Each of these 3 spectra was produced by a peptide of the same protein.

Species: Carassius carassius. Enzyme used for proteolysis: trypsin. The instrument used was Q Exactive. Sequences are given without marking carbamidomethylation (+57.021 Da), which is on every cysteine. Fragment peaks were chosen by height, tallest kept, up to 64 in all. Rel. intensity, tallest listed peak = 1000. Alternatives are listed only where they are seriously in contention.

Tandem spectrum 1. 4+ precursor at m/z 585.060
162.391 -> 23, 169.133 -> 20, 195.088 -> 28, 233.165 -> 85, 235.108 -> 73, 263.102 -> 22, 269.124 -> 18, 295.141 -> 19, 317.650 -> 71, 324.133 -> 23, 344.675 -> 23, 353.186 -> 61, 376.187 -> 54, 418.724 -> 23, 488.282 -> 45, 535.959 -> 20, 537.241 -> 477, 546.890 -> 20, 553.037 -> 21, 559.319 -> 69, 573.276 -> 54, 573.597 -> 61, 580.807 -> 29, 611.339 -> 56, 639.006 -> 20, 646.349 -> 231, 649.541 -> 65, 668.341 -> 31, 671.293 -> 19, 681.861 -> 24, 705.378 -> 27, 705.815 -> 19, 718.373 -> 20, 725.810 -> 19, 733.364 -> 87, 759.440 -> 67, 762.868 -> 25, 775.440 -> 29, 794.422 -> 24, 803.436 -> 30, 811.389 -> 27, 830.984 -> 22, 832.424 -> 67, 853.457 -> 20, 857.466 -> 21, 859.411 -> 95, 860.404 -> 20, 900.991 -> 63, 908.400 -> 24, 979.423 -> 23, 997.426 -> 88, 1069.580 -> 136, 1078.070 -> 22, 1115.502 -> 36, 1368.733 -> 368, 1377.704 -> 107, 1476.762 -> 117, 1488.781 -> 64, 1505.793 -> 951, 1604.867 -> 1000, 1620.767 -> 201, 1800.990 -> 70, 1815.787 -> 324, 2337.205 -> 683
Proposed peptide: HGEVNPVVHFFRSLGSSSRPK
Probability: 0.99
Ions assigned: y14 1604.87, y13 1505.79, precursor 2337.21, b5 537.24, y12 1368.73, b7 733.36, b6++ 317.65, y16 1800.99, b8 832.42, y13-NH3 1488.78, y16++ 900.99, y11++ 611.34, precursor-NH3++++ 580.81, b2 195.09, y14-NH3++ 794.42, b3 324.13, y7 718.37, y17+++ 639.01, b5++ 269.12

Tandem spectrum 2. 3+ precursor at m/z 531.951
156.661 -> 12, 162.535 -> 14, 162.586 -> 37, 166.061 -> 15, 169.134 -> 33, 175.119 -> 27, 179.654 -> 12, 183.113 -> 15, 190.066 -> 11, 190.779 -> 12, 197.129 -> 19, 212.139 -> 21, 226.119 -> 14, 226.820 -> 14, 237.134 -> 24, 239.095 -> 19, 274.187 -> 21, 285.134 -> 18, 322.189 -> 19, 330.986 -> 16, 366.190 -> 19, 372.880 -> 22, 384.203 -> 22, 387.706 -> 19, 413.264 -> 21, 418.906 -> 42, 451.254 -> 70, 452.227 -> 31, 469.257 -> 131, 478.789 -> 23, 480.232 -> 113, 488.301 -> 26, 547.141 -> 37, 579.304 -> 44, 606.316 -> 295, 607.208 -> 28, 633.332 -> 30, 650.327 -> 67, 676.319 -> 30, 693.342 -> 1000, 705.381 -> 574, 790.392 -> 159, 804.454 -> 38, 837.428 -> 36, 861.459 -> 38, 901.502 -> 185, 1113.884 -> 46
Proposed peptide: RHGEVNPVVHFFR
Probability: 0.99
Ions assigned: b6 693.34, y5 705.38, y4 606.32, y7 901.50, b7 790.39, y3 469.26, b4 480.23, y7++ 451.25, b5 579.30, y6 804.45, internal-PV-CO 169.13, y3-NH3 452.23, b6-NH3 676.32, y1 175.12, internal-VH 237.13, internal-VHF 384.20, internal-PV 197.13, y2 322.19, internal-HF 285.13

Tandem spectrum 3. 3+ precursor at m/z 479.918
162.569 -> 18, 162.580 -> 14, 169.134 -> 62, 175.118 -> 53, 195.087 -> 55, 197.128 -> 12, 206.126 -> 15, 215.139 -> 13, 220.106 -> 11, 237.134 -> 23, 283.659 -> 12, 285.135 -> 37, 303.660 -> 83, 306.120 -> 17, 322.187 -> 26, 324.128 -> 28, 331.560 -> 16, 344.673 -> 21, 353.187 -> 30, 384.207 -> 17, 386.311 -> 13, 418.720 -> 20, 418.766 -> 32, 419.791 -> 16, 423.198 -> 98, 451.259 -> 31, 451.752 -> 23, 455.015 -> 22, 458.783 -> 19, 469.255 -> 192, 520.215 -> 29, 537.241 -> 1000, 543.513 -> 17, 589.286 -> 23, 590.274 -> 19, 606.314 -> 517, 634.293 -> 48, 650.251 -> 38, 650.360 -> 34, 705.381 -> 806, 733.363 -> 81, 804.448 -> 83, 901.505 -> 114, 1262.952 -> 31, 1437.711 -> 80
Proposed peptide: HGEVNPVVHFFR
Probability: 0.99
Ions assigned: b5 537.24, y5 705.38, y4 606.31, y3 469.26, y7 901.51, b4 423.20, y6 804.45, y4++ 303.66, b7 733.36, internal-PV-CO 169.13, b2 195.09, y1 175.12, b6 634.29, internal-HF 285.14, y7++ 451.26, b5-NH3 520.22, b3 324.13, y2 322.19, y4-NH3 589.29, internal-VH 237.13, b3++ 162.57, b3-H2O 306.12, internal-PV 197.13

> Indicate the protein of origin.
Myelin basic protein (LOC113062336, A0A6P6LTU6, Carassius auratus).

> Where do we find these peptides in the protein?
RHGEVNPVVHFFR (49-61), HGEVNPVVHFFR (50-61), HGEVNPVVHFFRSLGSSSRPK (50-70).

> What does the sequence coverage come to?
Covered residues: 22/125 (18%).